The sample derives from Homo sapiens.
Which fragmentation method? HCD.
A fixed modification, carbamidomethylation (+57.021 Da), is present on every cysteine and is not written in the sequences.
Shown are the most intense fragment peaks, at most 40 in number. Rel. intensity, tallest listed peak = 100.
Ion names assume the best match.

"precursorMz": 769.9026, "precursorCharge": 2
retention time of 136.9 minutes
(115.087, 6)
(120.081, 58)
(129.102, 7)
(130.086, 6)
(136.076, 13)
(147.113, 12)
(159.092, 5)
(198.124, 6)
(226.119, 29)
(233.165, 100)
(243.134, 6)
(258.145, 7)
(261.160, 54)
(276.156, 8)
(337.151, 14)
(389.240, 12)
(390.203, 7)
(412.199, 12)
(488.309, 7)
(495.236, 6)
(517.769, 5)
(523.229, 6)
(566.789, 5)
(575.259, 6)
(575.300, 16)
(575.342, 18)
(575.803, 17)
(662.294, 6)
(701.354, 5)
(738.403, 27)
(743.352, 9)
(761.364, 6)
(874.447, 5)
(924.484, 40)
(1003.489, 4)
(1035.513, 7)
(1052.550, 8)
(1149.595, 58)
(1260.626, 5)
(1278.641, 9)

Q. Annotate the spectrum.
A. 120.081 imm(F); 129.102 y1-H2O; 130.086 y1-NH3; 136.076 imm(Y); 147.113 y1; 159.092 imm(W); 198.124 internal PQ-CO; 226.119 internal PQ; 233.165 a2; 243.134 internal LE; 258.145 y2-H2O; 261.160 b2; 276.156 y2; 389.240 y3; 390.203 b3; 412.199 internal PQW; 488.309 y4; 517.769 y8-H2O++; 566.789 y9-NH3++; 575.259 internal PQWY; 575.300 y9++; 575.342 y5; 575.803 y9++ isotope; 662.294 internal PQWYS; 738.403 y6; 761.364 internal PQWYSV; 924.484 y7; 1035.513 y8-NH3; 1052.550 y8; 1149.595 y9; 1260.626 y10-H2O; 1278.641 y10

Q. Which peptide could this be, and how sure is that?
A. FLEPQWYSVLEK
How sure: confident

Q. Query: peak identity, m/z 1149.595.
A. The m/z 1149.595 peak is y9, meaning the last 9 residues (PQWYSVLEK), charge 1+.

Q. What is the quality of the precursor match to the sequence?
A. Error +5.8 ppm vs. calculated m/z 769.8981.

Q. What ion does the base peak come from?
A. The ion a2 accounts for m/z 233.165: the first 2 residues (FL), charge 1+, minus CO.